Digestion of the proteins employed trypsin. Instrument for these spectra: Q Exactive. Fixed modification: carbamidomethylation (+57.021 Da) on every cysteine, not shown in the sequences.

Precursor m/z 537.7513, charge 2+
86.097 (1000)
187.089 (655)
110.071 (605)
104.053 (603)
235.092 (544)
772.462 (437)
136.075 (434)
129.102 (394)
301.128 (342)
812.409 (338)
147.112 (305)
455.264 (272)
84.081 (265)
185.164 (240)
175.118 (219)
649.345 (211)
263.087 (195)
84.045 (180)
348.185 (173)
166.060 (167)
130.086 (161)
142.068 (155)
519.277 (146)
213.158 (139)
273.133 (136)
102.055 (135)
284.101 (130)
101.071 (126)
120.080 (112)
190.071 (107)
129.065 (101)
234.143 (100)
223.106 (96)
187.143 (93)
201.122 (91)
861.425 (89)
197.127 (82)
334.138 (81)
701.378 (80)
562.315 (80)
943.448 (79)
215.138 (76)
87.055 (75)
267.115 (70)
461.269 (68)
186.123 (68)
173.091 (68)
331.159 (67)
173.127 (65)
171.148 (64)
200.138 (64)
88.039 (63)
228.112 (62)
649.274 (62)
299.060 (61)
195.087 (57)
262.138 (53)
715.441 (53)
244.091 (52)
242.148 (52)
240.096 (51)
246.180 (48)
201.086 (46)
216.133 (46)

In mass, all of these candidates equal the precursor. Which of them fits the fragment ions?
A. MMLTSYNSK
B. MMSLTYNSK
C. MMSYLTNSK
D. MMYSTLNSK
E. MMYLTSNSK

D: MMYSTLNSK. How many b and y ions match? 6 for A, 6 for B, 7 for C, 9 for D and 7 for E.

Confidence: confident
Peaks accounted for:
imm L/I: 86.097
imm M: 104.053
a2: 235.092
imm Y: 136.075
y1-H2O: 129.102
y7: 812.409
y1: 147.112
imm K-NH3: 84.081
y6: 649.345
b2: 263.087
y3: 348.185
y1-NH3: 130.086
y2: 234.143
y5: 562.315
y8: 943.448
imm N: 87.055
y4: 461.269
y3-NH3: 331.159
y2-H2O: 216.133